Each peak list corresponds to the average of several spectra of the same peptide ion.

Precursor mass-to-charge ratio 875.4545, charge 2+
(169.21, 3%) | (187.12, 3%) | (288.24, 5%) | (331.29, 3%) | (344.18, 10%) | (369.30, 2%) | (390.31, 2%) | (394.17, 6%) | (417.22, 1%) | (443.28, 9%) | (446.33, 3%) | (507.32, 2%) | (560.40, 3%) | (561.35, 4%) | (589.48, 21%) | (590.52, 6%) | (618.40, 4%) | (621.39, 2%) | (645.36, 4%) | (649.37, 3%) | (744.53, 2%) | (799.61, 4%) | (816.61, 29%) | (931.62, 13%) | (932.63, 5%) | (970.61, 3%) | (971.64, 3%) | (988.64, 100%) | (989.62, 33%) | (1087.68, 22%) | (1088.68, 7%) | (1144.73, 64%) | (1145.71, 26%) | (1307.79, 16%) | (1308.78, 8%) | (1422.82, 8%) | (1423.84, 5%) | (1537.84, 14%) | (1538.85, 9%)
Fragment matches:
y2 +IR	288.24
y5 +SLT	589.48
y7 +QV	816.61
y8 +D	931.62
y9 +G	988.64
y10 +V	1087.68
y11 +G	1144.73
y12 +Y	1307.79
y13 +D	1422.82
y14 +D	1537.84
b4	443.28
y7-NH3	799.61
y9-H2O	970.61
y9-NH3	971.64
b6-H2O	645.36
b7-H2O	744.53
y5 M+1	590.52
y8 M+1	932.63
y9 M+1	989.62
y10 M+1	1088.68
y11 M+1	1145.71
y12 M+1	1308.78
y13 M+1	1423.84
y14 M+1	1538.85
Putative peptide: VLDDYGVGDQVSLTIR (confident)
Molecular formula: C76H124N20O27
Calculated monoisotopic mass: 1748.8945 Da
Matched intensity: 89%
Backbone bonds with an ion: 10 of 15
Order not shown by the fragments: V1-L2, Q10-V11, S12-T14, I15-R16

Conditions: Sample organism: Zea mays. The experiment used HCD for fragmentation. MS2 resolution: low (0.5 m/z tolerance).